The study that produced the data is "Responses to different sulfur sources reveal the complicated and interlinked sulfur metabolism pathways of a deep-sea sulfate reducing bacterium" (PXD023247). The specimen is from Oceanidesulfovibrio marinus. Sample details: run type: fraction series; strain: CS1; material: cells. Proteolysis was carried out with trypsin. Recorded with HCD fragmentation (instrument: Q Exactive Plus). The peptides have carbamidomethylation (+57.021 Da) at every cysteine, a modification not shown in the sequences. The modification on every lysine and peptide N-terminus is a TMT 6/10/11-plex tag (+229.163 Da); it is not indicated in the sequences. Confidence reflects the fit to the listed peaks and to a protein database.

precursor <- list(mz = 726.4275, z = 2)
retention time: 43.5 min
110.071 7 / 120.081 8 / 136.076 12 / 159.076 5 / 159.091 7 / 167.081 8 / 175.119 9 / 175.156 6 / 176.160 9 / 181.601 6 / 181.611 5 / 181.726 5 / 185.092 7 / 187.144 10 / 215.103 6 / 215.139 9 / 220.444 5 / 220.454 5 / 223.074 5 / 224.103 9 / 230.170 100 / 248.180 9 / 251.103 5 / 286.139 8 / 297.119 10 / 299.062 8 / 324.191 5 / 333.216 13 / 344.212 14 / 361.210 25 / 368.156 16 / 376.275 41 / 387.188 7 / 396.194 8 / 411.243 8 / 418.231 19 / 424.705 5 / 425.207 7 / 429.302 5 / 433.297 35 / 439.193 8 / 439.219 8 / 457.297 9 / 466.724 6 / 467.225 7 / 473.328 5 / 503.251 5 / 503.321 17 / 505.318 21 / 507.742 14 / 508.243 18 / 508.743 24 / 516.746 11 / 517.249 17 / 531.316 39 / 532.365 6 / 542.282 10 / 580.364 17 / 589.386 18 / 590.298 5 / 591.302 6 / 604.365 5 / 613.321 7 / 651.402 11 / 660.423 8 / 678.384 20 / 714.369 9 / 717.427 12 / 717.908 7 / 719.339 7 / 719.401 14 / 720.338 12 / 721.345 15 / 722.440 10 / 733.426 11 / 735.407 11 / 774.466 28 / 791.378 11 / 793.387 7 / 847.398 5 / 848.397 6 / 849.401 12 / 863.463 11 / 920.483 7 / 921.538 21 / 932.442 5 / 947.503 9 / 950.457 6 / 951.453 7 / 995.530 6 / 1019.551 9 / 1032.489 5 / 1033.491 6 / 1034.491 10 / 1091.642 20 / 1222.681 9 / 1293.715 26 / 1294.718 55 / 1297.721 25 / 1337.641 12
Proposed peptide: MGLFGGAGVGK
ID confidence: 99%
Alternatives: none found
Formula: C60[13C]8H112N14[15N]2O16S | Precursor error: +2.2 ppm | Share of listed intensity explained: 38% | Cleavages seen: 10 of 10 | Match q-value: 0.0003 | Residues whose order the peaks leave open: none
Fragment assignments: 376.275 is y1 | 433.297 is y2 | 532.365 is y3 | 589.386 is y4 | 660.423 is y5 | 774.466 is y7 | 921.538 is y8 | 1091.642 is y10 | 361.210 is b1 | 418.231 is b2 | 531.316 is b3 | 678.384 is b4 | 735.407 is b5 | 863.463 is b7 | 920.483 is b8 | 1019.551 is b9 | 333.216 is a1 | 503.321 is a3 | 717.427 is prec-H2O²⁺ | 717.908 is prec-NH3²⁺ | 120.081 is immonium F | 230.170 is intact tag